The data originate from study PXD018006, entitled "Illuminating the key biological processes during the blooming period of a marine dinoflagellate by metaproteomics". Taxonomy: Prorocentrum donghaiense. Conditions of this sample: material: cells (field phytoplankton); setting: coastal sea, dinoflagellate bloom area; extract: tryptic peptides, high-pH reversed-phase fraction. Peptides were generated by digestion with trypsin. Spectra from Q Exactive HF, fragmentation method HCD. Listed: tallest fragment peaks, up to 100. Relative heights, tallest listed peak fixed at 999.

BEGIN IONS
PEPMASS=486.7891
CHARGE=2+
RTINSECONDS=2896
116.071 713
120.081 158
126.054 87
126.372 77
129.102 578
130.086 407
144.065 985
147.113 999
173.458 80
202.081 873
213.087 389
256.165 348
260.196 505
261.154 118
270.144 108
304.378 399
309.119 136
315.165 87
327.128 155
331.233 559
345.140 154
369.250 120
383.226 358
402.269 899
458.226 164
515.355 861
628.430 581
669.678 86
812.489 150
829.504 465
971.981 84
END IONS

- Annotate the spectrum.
  147.113,y1+
260.196,y2+
331.233,y3+
402.269,y4+
515.355,y5+
628.430,y6+
829.504,y8+
144.065,b1+
345.140,b3+
458.226,b4+
129.102,y1-H2O+
130.086,y1-NH3+
812.489,y8-NH3+
213.087,b2-H2O+
327.128,b3-H2O+
116.071,a1+
202.081,SN internal
256.165,LAA internal
315.165,SNL internal
369.250,LLAA internal

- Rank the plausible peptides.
  1) (ac)-TSNLLAALK | 99%

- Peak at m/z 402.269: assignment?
  Ion y4+ is the peak at m/z 402.269: the last 4 residues (AALK), charge 1+.

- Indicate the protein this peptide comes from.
  Uncharacterized protein (PCOR1329_LOCUS8719, A0ABN9Q7C8, Prorocentrum cordatum), residues 2 to 10 (other genes whose proteins hold it: 1).